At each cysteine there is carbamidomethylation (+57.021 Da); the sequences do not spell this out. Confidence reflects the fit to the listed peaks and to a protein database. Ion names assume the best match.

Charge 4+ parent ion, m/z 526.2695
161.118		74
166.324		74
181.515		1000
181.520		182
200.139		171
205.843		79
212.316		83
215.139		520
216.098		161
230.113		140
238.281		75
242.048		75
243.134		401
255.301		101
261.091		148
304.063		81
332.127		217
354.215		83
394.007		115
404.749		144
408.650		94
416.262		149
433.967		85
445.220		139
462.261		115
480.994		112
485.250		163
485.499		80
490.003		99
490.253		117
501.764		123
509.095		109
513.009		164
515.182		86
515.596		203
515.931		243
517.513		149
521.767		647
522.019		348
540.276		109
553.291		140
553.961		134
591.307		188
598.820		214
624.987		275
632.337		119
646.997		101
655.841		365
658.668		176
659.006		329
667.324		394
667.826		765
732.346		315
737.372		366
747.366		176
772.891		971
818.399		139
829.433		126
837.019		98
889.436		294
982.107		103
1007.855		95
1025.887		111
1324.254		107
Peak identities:
416.262	y4+
404.749	y7++
462.261	y8++
598.820	y10++
655.841	y11++
737.372	y12++
772.891	y13++
515.596	y13+++
829.433	y14++
553.291	y14+++
591.307	y15+++
624.987	y16+++
658.668	y17+++
230.113	b3+
540.276	b6-H2O+
521.767	precursor-H2O++++
515.931	y13+++ M+1
522.019	precursor-H2O++++ M+1
659.006	y17+++ M+1
Call: GATTNIAYNCLDRHVLAGR - very strong, 99%
Monoisotopic mass: 2101.0487 Da
Explained intensity: 39%
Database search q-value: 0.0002
Protein match: acetate--CoA ligase (CHLRE_01g055408v5, A8JCQ8)
Residues whose order the peaks leave open: G1-A2, C10-L11, R13-V15, L16-R19
Probable second peptide in the scan: LEMEALAADEAERK (3+, m/z 525.93): b2+ 243.134, y5+ 632.337, y6+ 747.366, y7+ 818.399, y8+ 889.436

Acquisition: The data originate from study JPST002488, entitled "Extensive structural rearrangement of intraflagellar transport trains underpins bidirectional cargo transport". Organism: Chlamydomonas reinhardtii. Recorded for this sample: strain: CC-4422 (dhc1b-3, mt+); genotype: dhc1b-3 temperature-sensitive dynein-2 heavy chain mutant; material: cilia; treatment: 34 °C for 10 hours, in situ DSSO cross-linking; medium: Tris-acetate-phosphate (TAP); extract: DSSO cross-linked peptides, size exclusion chromatography fraction; fraction: SEC C4. Proteolysis: trypsin. The peptides were measured on Orbitrap Eclipse.